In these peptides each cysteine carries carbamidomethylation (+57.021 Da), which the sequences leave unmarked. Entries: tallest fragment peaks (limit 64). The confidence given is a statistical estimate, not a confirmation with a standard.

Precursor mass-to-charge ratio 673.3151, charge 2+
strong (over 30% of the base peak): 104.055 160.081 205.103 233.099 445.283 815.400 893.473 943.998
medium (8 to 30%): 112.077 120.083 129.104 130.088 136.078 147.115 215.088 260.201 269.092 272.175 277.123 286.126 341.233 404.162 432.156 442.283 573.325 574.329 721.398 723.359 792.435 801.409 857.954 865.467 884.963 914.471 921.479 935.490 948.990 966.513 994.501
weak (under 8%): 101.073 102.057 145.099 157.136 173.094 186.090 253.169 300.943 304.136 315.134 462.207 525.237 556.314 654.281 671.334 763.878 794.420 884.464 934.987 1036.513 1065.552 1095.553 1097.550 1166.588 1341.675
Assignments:
272.175,y2+ +PR
815.400,y7+
914.471,y8+ +V
269.092,b4+
432.156,b5+ +Y
404.162,a5+
102.057,imm(E)
136.078,imm(Y)
Peptide candidates:
1. GN[Ammonia-loss]GGYVGEDEIPR - speculative, 35%

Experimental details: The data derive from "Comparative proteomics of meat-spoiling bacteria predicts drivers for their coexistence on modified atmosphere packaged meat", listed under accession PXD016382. Conditions of this sample: material: bacterial cells; medium: meat simulation medium; time: exponential growth phase. The peptides come from proteins digested with trypsin. Data were collected with HCD fragmentation on Q Exactive HF-X.